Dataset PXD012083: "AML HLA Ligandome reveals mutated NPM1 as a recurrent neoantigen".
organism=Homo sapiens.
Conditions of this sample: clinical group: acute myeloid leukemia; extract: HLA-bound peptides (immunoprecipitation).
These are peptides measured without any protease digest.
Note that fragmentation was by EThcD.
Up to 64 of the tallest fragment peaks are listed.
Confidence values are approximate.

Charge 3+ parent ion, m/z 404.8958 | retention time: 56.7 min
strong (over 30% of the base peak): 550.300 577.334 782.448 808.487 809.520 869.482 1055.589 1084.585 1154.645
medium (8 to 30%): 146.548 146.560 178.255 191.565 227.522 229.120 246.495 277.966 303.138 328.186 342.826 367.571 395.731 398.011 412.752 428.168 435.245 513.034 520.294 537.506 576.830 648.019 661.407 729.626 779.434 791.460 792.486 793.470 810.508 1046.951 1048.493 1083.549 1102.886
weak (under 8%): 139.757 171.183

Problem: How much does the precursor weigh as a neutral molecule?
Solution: Neutral mass = 3 × (m/z − 1.00728) = 1211.666 Da.

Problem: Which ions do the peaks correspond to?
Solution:
229.120,b2
328.186,b3
435.245,z3
550.300,y9^2+
661.407,y5
779.434,c7
782.448,z6
869.482,z7
1055.589,c9
1084.585,z9+H

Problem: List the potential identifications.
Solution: IDVSHPIIYR
ID confidence: very high, 99%
Runners-up: -

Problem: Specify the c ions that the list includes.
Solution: c7 and c9.

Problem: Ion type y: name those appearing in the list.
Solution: y5 and y9.

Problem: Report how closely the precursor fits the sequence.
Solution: Expected m/z 404.8960; deviation -0.6 ppm.

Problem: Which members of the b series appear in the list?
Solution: b2 and b3.